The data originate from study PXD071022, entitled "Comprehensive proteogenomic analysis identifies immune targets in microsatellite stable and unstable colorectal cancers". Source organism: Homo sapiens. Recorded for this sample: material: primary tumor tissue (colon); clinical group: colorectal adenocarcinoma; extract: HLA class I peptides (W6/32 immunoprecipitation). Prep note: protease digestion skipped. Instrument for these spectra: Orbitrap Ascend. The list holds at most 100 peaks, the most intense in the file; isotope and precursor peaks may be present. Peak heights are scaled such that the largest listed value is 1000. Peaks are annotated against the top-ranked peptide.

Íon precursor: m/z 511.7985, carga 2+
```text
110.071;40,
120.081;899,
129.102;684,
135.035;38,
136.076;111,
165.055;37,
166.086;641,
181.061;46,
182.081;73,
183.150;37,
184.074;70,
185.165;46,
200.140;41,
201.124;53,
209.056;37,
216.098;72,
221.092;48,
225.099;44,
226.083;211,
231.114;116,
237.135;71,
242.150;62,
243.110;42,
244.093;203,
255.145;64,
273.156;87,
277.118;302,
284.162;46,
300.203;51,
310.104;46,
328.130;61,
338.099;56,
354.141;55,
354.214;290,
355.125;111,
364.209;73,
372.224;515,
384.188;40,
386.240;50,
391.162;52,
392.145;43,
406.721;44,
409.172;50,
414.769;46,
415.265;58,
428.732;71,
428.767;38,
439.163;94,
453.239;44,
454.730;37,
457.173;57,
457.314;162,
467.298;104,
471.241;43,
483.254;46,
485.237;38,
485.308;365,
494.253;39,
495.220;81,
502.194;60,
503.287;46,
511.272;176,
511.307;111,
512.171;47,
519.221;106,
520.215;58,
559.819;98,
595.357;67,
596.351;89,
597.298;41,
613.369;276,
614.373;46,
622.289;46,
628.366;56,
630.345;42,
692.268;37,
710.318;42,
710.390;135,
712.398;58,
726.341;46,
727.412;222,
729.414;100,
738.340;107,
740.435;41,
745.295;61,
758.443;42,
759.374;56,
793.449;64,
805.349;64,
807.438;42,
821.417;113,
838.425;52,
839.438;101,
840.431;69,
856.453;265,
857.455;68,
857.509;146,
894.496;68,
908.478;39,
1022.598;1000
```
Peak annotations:
166.09	y1
793.45	y7
894.50	y8
758.44	b7
857.51	b8
242.15	b5-H2O(2+)
740.44	b7-H2O
503.29	prec-NH3(2+)
120.08	F immonium
Putative peptide: KTSLAKEVF (confidence 90%)
Share of listed intensity explained: 17% | Bond coverage: 4 of 8 | Protein: BTB/POZ domain-containing protein KCTD12 (KCTD12, Q96CX2) | Protein positions: 241-249 | Observed mass: 1021.582 Da | Order not shown by the fragments: S3-E7
Looks chimeric with: GSKVIQNEF [z=2] - b3 273.16, b4 372.22, y3 409.17, b5 485.31, b6 613.37, b7 727.41, b8 856.45